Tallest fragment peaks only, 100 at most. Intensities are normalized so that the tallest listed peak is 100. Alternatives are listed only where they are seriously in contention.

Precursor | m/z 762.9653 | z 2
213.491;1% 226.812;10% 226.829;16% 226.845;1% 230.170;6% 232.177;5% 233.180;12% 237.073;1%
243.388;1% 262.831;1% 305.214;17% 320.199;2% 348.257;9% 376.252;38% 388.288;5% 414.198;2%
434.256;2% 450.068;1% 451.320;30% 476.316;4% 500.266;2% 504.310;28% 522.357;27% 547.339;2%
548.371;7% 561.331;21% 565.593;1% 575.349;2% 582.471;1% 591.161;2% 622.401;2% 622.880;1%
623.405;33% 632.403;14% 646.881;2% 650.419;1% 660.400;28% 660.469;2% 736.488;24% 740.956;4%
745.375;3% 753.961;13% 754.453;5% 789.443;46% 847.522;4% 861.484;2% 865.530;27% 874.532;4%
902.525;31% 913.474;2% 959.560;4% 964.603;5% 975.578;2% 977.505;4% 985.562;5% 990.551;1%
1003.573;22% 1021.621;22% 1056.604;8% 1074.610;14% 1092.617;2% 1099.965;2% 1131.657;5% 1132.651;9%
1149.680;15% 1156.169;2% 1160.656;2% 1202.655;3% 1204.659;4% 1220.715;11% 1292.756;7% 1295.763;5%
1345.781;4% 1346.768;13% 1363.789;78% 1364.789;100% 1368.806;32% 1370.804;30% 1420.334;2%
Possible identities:
1) [TMTpro]-AQGVQ[Deamidated]LTAK[TMTpro] [very high]
PTMs: a TMTpro tag on the N-terminus, deamidation on Q5 and a TMTpro tag on K9 | Theoretical neutral mass: 1523.9168 Da | Error: -0.5 ppm | Matched intensity: 55% | Bond coverage: 8 of 8 | Observed mass: 1523.916 Da
Annotated peaks:
451.32  y1+
522.36  y2+
623.41  y3+
736.49  y4+
865.53  y5+
964.60  y6+
1021.62  y7+
1149.68  y8+
575.35  y8++
376.25  b1+
504.31  b2+
561.33  b3+
660.40  b4+
789.44  b5+
902.53  b6+
1003.57  b7+
1074.61  b8+
847.52  y5-H2O+
1132.65  y8-NH3+
985.56  b7-H2O+
1056.60  b8-H2O+
348.26  a1+
476.32  a2+
632.40  a4+
874.53  a6+
975.58  a7+
753.96  parent-H2O++
754.45  parent-NH3++
414.20  int QGVQ[Deamidated]
305.21  tag ion

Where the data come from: Digestion protease: trypsin. Instrument: Orbitrap Fusion Lumos.